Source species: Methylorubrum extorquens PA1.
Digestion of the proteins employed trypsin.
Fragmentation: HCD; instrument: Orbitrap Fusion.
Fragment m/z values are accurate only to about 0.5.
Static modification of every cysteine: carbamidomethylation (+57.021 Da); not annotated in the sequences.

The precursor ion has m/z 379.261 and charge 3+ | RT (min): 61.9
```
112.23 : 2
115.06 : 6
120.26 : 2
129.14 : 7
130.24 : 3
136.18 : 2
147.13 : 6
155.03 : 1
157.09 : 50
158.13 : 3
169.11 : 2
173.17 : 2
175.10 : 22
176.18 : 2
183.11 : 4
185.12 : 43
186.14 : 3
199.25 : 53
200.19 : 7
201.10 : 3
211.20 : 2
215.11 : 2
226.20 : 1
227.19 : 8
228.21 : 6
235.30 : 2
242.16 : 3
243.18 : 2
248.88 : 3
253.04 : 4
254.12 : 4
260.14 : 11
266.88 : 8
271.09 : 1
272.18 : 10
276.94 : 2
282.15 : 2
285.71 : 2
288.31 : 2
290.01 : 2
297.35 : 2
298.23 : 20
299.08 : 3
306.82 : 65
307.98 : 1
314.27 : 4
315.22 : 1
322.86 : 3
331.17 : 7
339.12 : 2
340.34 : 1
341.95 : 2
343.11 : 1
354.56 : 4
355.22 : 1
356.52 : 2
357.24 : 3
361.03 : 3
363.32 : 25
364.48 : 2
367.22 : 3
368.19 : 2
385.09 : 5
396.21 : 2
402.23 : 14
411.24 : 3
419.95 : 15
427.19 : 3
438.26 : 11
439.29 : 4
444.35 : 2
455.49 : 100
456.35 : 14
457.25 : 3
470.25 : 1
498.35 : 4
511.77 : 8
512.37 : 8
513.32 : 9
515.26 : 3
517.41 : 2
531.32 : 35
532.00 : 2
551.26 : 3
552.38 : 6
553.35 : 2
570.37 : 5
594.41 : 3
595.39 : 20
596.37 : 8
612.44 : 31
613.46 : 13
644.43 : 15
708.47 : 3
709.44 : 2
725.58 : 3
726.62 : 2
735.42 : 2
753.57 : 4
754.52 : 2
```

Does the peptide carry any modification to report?
Negative.

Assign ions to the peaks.
y1 +R at 175.10, y2 +R at 331.17, y4 +AL at 515.26, y5 +P at 612.44, y5++ at 306.82, y6 +L at 725.58, y6++ at 363.32, y7++ +L at 419.95, y8++ +A at 455.49, b2 +LI at 227.19, b3 +A at 298.23, y1-H2O at 157.09, y5-NH3 at 595.39, a2 at 199.25, y5-NH3 M+1 at 596.37, y5 M+1 at 613.46, y6 M+1 at 726.62

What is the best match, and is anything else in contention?
1. LIALLPALRR (prob. 0.99)

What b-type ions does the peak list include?
b2 and b3.